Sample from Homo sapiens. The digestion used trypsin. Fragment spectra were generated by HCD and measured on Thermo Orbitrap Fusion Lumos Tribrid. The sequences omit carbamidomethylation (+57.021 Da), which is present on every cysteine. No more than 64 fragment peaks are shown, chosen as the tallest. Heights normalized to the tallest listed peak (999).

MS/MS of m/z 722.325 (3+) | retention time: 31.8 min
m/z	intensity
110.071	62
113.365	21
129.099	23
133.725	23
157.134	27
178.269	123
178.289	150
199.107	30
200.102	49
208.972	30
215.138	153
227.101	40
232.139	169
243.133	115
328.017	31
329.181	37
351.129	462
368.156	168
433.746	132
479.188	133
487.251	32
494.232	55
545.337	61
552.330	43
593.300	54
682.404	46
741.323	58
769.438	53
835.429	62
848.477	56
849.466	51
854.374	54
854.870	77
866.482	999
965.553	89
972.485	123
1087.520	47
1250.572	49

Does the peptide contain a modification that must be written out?
Nope.

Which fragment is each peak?
232.139  y_2
494.232  y_4
593.300  y_5
835.429  y_7
972.485  y_8
1087.520  y_9
1250.572  y_10
741.323  y_12++
854.374  y_14++
243.133  b_2
215.138  a_2
110.071  H immonium
854.870  y_14++ isotope

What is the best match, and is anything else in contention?
1. IESQPECAYDHLEVFDGR | 0.99

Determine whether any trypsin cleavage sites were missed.
Missed sites: 0.

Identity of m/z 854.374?
The annotation at m/z 854.374 is y_14++, which stands for the last 14 residues (PECAYDHLEVFDGR), charge 2+.

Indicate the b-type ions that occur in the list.
b2.